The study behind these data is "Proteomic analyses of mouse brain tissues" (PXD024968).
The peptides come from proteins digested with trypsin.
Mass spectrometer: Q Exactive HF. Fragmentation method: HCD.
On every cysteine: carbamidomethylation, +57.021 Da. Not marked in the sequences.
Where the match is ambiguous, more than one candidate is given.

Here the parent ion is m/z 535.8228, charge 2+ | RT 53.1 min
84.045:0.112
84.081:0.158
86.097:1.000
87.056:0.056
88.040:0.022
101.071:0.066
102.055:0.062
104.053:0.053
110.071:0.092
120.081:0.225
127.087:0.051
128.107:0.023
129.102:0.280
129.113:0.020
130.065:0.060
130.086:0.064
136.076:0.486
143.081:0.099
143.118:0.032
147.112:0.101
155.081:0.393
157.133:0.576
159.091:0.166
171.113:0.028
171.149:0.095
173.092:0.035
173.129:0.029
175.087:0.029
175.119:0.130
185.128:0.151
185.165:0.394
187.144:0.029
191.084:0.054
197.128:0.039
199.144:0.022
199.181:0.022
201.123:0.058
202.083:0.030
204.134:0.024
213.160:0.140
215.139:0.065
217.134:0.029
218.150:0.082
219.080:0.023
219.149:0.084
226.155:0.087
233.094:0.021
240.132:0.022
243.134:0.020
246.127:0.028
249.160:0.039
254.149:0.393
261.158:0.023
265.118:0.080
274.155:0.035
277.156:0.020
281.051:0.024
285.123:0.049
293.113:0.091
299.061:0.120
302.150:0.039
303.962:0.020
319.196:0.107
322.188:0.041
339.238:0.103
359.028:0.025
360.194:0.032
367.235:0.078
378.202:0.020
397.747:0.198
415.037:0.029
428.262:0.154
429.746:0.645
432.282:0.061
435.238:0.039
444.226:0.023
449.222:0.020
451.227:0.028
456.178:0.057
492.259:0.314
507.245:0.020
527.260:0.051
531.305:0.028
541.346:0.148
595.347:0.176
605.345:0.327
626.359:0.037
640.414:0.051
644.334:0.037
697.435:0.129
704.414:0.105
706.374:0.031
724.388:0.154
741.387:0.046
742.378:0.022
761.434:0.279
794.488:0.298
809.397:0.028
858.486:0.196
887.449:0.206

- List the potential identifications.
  {"IVPGVIGLM(ox)R": "secure"}

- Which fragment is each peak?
  86.097 [immonium L/I], 429.746 [y8++], 185.165 [a2+], 254.149 [int VPG], 605.345 [y5+], 492.259 [y4+], 794.488 [y8-CH4SO+], 761.434 [y7+], 397.747 [y8-CH4SO++], 858.486 [y8+], 428.262 [y4-CH4SO+], 541.346 [y5-CH4SO+], 213.160 [b2+], 175.119 [y1+], 697.435 [y7-CH4SO+], 704.414 [y6+], 339.238 [a4+], 367.235 [b4+], 104.053 [immonium M], 640.414 [y6-CH4SO+], 435.238 [y3+], 129.113 [immonium R]
Probable second peptide in the scan: ALYEYLTAK (2+), giving 147.112 [y1+], 185.128 [b2+], 218.150 [y2+], 319.196 [y3+], 432.282 [y4+], 595.347 [y5+], 724.388 [y6+], 887.449 [y7+]